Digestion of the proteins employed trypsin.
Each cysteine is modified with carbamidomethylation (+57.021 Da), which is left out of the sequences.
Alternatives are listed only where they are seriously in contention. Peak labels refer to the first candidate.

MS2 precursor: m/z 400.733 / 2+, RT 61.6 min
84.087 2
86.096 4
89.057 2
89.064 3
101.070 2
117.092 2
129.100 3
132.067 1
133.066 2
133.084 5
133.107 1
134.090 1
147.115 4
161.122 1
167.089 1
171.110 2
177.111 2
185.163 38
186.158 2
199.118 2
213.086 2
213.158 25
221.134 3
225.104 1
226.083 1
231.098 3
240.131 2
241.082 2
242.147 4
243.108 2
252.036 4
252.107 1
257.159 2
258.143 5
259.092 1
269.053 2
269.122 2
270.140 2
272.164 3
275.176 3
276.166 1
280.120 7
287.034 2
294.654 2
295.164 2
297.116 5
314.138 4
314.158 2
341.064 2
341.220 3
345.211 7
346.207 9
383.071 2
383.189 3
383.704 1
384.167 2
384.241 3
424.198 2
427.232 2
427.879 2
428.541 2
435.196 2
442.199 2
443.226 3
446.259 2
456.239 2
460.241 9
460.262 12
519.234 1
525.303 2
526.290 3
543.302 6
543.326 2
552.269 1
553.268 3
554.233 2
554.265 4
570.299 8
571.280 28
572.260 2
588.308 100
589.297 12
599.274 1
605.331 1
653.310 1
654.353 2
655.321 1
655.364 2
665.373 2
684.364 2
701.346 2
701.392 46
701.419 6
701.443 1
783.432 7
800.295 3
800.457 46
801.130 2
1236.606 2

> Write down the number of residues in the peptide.
Its length is 7 residues.

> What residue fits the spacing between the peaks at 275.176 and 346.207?
The two peaks differ by 71.031; this matches alanine (A), residue mass 71.037.

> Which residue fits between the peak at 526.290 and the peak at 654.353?
Spacing 128.063 -> glutamine (Q), residue mass 128.059.

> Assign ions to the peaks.
y1 at 147.115, y2 at 275.176, y3 at 346.207, y5 at 588.308, y5^2+ at 294.654, y6 at 701.392, b2 at 213.158, b3 at 341.220, b5 at 526.290, b6 at 654.353, y1-18 at 129.100, y2-18 at 257.159, y2-17 at 258.143, y4-17 at 443.226, y5-17 at 571.280, y6-17 at 684.364, a2 at 185.163, prec at 800.457, LQ internal at 242.147, QN internal at 243.108, QNAQ internal at 442.199, immonium L/I at 86.096, immonium Q at 101.070

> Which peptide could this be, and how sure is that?
VLQNAQK
Conf.: 99%

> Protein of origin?
5'-nucleotidase, lipoprotein e(P4) family (RGC63_07010, A0A293V141, Helicobacter pylori), residues 211 to 217 (shared; other genes: 37).